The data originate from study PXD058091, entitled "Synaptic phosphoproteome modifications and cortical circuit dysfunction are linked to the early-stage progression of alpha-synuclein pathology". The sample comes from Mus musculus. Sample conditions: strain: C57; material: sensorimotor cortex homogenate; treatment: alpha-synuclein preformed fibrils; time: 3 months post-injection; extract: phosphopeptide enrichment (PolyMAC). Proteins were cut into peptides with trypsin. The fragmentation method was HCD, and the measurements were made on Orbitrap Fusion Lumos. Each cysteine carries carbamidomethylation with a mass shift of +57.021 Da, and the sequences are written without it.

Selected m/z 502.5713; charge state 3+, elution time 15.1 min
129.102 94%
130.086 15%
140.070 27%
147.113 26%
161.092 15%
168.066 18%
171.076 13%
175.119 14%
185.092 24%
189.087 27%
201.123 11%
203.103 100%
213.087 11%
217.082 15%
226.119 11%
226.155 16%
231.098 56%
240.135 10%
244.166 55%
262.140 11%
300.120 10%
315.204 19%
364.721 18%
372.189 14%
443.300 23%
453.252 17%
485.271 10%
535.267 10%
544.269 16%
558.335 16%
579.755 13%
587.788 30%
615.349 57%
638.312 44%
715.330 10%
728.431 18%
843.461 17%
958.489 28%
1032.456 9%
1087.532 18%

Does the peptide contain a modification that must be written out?
No reportable modification.

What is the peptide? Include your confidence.
TETSEDDLGDKAPK
ID confidence: 0.99
Not ruled out: none close

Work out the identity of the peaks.
| m/z | ion |
|---|---|
| 129.102 | y1-H2O |
| 130.086 | y1-NH3 |
| 147.113 | y1 |
| 161.092 | int(TS-CO) |
| 171.076 | int(TS-H2O) |
| 189.087 | int(TS) |
| 203.103 | a2 |
| 213.087 | b2-H2O |
| 217.082 | int(SE) |
| 226.155 | y2-H2O |
| 231.098 | b2 |
| 244.166 | y2 |
| 315.204 | y3 |
| 364.721 | y7++ |
| 372.189 | int(GDKA) |
| 443.300 | y4 |
| 535.267 | y10-H2O++ |
| 544.269 | y10++ |
| 587.788 | y11++ |
| 615.349 | y6 |
| 638.312 | y12++ |
| 728.431 | y7 |
| 843.461 | y8 |
| 958.489 | y9 |
| 1087.532 | y10 |